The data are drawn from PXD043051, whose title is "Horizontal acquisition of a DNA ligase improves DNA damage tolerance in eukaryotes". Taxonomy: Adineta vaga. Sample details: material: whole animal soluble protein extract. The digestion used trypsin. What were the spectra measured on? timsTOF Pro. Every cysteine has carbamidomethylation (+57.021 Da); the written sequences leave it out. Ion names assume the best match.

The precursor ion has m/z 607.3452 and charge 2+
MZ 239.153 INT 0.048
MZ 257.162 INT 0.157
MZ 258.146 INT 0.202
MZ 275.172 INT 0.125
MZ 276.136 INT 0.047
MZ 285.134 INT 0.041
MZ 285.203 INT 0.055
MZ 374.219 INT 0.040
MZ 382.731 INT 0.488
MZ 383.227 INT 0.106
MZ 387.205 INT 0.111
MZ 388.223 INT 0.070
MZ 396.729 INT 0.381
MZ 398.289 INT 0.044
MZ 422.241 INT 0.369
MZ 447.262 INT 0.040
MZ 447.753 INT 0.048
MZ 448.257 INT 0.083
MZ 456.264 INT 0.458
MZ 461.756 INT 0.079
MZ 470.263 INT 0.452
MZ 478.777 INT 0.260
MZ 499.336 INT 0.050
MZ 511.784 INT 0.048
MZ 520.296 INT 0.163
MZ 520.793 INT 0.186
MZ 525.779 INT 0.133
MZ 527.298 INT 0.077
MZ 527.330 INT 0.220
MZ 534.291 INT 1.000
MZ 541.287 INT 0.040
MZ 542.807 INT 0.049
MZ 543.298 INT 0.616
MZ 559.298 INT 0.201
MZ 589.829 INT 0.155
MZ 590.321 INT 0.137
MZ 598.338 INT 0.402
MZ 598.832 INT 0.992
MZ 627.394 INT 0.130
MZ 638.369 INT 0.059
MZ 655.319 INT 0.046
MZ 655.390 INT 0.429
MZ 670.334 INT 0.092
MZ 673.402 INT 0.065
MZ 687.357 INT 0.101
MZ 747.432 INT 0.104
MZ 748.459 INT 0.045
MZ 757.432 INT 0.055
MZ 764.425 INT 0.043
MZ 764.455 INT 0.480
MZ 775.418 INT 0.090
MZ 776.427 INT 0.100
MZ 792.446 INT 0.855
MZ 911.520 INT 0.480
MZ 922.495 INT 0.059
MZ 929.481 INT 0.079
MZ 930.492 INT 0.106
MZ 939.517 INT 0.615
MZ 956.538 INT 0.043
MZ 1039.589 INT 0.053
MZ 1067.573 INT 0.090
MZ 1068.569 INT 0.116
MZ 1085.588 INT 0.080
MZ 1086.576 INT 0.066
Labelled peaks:
275.172 y2
422.241 y3
559.298 y4
687.357 y5
929.481 y7
1085.588 y8
543.298 y8^2
285.203 b2
398.289 b3
527.330 b4
655.390 b5
792.446 b6
396.729 b6^2
939.517 b7
470.263 b7^2
1067.573 b8
534.291 b8^2
257.162 y2-H2O
258.146 y2-NH3
541.287 y4-H2O
670.334 y5-NH3
1068.569 y8-NH3
638.369 b5-NH3
775.418 b6-NH3
922.495 b7-NH3
525.779 b8-NH3^2
499.336 a4
627.394 a5
764.455 a6
911.520 a7
598.338 precursor-H2O^2
598.832 precursor-NH3^2
276.136 internal FQ
285.134 internal HF
Best match: KRLEQHFQK, probability 99%
Modified residues: none | Error: +2.6 ppm | Neutral mass: 1212.676 Da | Residues the ladder does not order: none